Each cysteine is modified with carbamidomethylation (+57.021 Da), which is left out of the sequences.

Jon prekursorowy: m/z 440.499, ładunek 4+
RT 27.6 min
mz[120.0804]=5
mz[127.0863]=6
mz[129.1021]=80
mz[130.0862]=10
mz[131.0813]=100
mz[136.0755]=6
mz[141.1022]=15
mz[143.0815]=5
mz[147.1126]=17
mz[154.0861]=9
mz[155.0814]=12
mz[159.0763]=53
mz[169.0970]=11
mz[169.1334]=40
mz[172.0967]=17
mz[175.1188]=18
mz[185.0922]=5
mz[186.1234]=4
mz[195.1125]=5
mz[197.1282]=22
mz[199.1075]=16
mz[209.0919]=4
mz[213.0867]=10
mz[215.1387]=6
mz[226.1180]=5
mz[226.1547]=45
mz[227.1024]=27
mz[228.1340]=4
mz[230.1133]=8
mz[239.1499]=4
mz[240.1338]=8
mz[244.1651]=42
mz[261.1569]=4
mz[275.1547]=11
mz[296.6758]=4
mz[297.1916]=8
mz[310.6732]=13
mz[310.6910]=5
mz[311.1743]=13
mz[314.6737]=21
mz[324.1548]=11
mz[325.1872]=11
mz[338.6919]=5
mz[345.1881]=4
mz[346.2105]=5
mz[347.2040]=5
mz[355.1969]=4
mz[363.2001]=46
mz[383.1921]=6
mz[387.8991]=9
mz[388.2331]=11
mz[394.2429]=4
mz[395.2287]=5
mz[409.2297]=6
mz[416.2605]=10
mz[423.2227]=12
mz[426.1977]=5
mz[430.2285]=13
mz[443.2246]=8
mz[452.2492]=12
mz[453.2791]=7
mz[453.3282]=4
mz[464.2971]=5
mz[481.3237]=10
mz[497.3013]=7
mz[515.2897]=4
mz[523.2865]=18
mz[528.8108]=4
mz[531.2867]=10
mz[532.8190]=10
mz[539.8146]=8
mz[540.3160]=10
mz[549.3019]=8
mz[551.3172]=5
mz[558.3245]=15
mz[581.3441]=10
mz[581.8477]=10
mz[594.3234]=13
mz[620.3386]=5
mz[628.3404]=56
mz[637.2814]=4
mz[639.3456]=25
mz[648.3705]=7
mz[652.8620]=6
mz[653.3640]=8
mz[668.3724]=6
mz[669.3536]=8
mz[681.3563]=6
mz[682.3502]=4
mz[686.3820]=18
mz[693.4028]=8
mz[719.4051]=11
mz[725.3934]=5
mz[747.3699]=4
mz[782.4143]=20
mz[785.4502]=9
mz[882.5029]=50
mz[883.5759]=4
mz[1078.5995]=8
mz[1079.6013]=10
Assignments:
147.1126	y1+ +K
244.1651	y2+ +P
430.2285	y4+ +GE
558.3245	y5+ +K
686.3820	y6+ +Q
785.4502	y7+ +V
882.5029	y8+ +P
539.8146	y10++ +PV
652.8620	y12++ +PE
159.0763	b2+ +SA
230.1133	b3+ +A
228.1340	b5++ +PK
681.3563	b7+ +PE
129.1021	y1-H2O+
130.0862	y1-NH3+
226.1547	y2-H2O+
355.1969	y3-H2O+
540.3160	y5-H2O+
668.3724	y6-H2O+
669.3536	y6-NH3+
131.0813	a2+
653.3640	a7+
240.1338	internal AAP
297.1916	internal APK
324.1548	internal PEP
325.1872	internal PVQ
394.2429	internal APKP
423.2227	internal PEPV
443.2246	internal QKGE
452.2492	internal PKPE
453.2791	internal PVQK
549.3019	internal PKPEP
639.3456	internal PVQKGE
648.3705	internal PKPEPV
Putative peptide: SAAPKPEPVPVQKGEPK (prob. 99%)
Chemical formula: C79H131N21O24 | Monoisotopic mass: 1757.9676 Da | Backbone bonds with an ion: 11 of 16 | Species: Homo sapiens | Measured neutral mass: 1757.967 Da | Order not fixed by the main ion series: S1-A2, P4-K5, P6-E7, P8-V9, G14-E15

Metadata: The sample was prepared from Homo sapiens. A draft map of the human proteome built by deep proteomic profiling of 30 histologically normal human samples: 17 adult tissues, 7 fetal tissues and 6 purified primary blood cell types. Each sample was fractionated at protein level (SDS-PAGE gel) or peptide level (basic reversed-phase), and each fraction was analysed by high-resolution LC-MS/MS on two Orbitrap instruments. Spectra were acquired by HCD fragmentation.